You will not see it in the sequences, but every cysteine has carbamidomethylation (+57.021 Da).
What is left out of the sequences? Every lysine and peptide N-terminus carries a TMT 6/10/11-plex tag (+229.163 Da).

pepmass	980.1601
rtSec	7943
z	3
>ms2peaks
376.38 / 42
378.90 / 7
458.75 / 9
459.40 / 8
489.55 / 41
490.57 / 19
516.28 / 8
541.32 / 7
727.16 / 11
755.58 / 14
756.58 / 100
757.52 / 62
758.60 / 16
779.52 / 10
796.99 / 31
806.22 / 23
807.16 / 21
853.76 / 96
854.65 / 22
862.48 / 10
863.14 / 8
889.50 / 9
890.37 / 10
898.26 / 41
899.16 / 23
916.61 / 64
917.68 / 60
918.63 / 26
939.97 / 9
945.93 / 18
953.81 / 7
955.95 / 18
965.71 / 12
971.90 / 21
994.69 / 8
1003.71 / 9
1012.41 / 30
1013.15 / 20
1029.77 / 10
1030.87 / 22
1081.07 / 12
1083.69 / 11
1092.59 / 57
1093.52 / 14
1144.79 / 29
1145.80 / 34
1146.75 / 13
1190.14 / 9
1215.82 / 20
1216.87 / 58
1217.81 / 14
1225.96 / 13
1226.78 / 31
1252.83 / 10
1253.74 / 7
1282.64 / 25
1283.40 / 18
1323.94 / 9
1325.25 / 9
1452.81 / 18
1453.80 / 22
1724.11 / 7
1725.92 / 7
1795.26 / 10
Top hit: TSTEMSQEEAEGTLADLCPAVLK
Est. probability: 0.99
Mods: only the fixed ones; Theoretical neutral mass: 2937.4717 Da; Share of listed intensity explained: 51%; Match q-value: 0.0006; Observed mass: 2937.458 Da
Annotation:
* 376.38 = y1
* 489.55 = y2
* 756.58 = y5
* 378.90 = y5++
* 916.61 = y6
* 1029.77 = y7
* 1144.79 = y8
* 1215.82 = y9
* 779.52 = b5
* 994.69 = b7
* 1452.81 = b11
* 727.16 = b11++
* 755.58 = b12++
* 806.22 = b13++
* 862.48 = b14++
* 898.26 = b15++
* 1012.41 = b17++
* 1225.96 = b21++
* 796.99 = b13-H2O++
* 853.76 = b14-H2O++
* 1216.87 = b21-H2O++
* 757.52 = y5 M+1

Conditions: Organism of origin: Mus musculus. The enzyme used for digestion was trypsin. Run on Orbitrap Fusion, fragmented with CID. Fragment m/z values are accurate only to about 0.5.